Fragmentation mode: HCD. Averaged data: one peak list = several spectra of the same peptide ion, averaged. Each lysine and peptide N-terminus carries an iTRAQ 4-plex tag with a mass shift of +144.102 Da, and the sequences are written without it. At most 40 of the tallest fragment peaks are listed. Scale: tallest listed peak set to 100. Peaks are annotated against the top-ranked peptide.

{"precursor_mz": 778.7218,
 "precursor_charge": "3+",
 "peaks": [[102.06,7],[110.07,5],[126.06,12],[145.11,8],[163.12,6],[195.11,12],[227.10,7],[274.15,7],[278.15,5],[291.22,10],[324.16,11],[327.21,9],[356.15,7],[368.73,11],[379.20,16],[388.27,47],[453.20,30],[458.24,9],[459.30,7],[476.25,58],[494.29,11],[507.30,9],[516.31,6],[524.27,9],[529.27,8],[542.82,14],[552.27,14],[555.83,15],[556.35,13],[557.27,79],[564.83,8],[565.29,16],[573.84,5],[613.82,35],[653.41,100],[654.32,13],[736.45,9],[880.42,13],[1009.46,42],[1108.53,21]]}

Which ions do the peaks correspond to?
291.22	y1
388.27	y2
459.30	y3
556.35	y4
653.41	y5
327.21	y5²⁺
565.29	y9²⁺
613.82	y10²⁺
274.15	b1
557.27	b4
654.32	b5
880.42	b7
1009.46	b8
1108.53	b9
736.45	y6-H3PO4
368.73	y6-H3PO4²⁺
516.31	y9-H3PO4²⁺
564.83	y10-H3PO4²⁺
529.27	a4
195.11	int PP
227.10	int PE
324.16	int PEP
356.15	int PEE
453.20	int EPPE
552.27	int PPEEV
102.06	Imm-E
145.11	whole tag

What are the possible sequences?
EGPEPPEEVPPPTT(+79.97)PPAPK (very likely)

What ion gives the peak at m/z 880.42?
m/z 880.42 is identified as b7, representing the first 7 residues (EGPEPPE), charge 1+.

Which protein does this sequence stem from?
Protein PRRC2A (Prrc2a, Q7TSC1), residues 596 to 614.

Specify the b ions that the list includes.
b1, b4, b5, b7, b8 and b9.